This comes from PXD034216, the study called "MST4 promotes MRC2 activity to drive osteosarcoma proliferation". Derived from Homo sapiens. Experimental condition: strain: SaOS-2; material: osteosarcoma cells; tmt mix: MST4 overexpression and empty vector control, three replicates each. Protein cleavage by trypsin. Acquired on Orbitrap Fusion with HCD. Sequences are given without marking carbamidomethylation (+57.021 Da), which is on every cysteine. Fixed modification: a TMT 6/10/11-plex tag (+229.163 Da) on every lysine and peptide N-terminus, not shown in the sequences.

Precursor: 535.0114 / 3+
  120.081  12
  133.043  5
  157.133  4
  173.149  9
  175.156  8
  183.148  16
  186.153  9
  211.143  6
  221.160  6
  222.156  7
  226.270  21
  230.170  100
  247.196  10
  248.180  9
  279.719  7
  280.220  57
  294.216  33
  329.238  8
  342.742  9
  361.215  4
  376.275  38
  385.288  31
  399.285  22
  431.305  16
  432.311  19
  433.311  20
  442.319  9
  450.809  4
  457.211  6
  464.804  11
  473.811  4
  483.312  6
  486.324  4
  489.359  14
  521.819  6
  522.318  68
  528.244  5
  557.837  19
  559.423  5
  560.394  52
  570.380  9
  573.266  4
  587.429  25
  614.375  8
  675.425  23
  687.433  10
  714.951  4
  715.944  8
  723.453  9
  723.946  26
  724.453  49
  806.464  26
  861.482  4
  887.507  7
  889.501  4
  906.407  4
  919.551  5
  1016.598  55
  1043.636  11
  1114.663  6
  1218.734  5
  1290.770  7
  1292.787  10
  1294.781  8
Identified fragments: {"376.275": "y1", "489.359": "y2", "560.394": "y3", "1016.598": "y7", "587.429": "b1", "294.216": "b1++", "1043.636": "b5", "522.318": "b5++", "1114.663": "b6", "557.837": "b6++", "614.375": "b7++", "559.423": "a1", "230.170": "intact tag"}
Plausible peptides:
1) KNVDQAIK (40%)
2) KNVQDAIK (30%)
The peaks leave doubt about the order of one residue pair.
Precursor neutral mass: 1602.012 Da